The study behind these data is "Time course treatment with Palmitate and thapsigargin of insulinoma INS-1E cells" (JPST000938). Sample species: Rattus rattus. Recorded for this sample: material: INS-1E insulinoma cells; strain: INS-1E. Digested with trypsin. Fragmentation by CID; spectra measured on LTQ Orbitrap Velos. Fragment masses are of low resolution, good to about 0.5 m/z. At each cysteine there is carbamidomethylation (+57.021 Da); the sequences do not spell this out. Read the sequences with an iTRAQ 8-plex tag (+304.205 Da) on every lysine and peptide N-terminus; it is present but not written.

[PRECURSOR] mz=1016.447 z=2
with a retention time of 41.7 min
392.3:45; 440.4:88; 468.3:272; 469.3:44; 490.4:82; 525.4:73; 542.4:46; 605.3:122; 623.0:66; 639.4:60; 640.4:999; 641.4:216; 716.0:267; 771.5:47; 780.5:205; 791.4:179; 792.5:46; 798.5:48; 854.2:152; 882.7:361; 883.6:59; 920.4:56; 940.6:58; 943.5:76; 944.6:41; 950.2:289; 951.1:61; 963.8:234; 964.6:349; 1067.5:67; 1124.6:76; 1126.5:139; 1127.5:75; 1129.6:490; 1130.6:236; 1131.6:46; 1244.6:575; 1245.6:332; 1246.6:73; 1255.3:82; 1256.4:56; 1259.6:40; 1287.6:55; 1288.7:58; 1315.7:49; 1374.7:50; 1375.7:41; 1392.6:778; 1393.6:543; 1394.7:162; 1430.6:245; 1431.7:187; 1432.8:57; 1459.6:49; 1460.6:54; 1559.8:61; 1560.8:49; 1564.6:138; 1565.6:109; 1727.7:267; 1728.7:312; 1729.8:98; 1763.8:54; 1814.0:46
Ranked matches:
1. YGDFRADDADEFGYS | 0.99
Monoisotopic mass: 2030.8801 Da
Share of listed intensity explained: 66%
Cleavages seen: 12 of 14
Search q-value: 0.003
Stretches of unproven order: A6-D7, Y14-S15
Explained peaks: 1245.6 -> y11, 1392.6 -> y12, 1564.6 -> y14, 468.3 -> b1, 525.4 -> b2, 640.4 -> b3, 943.5 -> b5, 1129.6 -> b7, 1244.6 -> b8, 1315.7 -> b9, 1430.6 -> b10, 716.0 -> b10++, 1559.8 -> b11, 780.5 -> b11++, 854.2 -> b12++, 1763.8 -> b13, 882.7 -> b13++, 1374.7 -> y12-H2O, 440.4 -> a1, 1287.6 -> a9, 469.3 -> b1 isotope, 641.4 -> b3 isotope, 944.6 -> b5 isotope, 1130.6 -> b7 isotope, 1246.6 -> y11 isotope, 1375.7 -> y12-H2O isotope, 1393.6 -> y12 isotope, 1431.7 -> b10 isotope, 1560.8 -> b11 isotope, 1565.6 -> y14 isotope